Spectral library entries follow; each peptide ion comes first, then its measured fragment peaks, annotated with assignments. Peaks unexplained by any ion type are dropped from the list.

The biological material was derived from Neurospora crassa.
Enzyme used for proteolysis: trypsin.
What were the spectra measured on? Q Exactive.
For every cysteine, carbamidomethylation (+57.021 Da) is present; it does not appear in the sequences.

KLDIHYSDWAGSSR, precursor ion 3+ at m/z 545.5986
110.072	75	imm. H
136.076	100	imm. Y
158.092	18	y1-NH3
159.092	41	imm. W
175.119	50	y1
245.124	9	y2-NH3
262.151	14	y2
366.177	12	internal DIH
406.204	34	y4
477.241	36	y5
583.253	9	y10++
607.354	15	b5
663.319	32	y6
778.341	17	y7
865.370	23	y8
1028.448	18	y9
Match confidence: very likely